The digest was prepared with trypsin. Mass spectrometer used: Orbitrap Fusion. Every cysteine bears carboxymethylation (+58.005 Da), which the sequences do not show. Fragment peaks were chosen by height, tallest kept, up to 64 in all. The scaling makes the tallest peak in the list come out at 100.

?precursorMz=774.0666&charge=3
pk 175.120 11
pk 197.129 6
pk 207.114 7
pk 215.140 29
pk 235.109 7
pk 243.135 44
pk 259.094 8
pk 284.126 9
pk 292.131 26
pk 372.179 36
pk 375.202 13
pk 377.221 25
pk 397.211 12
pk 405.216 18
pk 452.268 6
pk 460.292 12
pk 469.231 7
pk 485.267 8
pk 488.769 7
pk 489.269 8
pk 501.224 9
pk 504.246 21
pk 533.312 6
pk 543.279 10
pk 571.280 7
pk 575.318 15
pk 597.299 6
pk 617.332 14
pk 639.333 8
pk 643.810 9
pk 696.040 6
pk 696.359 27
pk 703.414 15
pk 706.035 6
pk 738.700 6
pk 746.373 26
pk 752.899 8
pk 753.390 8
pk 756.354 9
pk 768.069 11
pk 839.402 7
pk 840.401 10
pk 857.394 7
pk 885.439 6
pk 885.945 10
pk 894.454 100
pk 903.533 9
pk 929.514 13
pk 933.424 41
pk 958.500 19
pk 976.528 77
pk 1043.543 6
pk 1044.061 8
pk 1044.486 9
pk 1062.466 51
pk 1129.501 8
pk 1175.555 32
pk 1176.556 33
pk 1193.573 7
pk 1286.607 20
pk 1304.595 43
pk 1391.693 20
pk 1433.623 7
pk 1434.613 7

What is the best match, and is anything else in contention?
YAGLKPGELPTCESLKDTIAR - secure

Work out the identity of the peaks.
y1	175.120
a2	207.114
b2	235.109
internal-PGE	284.126
b3	292.131
a4	377.221
internal-PGEL	397.211
b4	405.216
y8(2+)	452.268
y4	460.292
b5	533.312
y5	575.318
y10(2+)	597.299
y19(3+)	696.040
y6	703.414
y13(2+)	752.899
p-H2O(3+)	768.069
y16-H2O(2+)	885.439
y16-NH3(2+)	885.945
y16(2+)	894.454
y8	903.533
b9	929.514
y17(2+)	958.500
y19(2+)	1043.543
y10-NH3	1176.556
y12	1391.693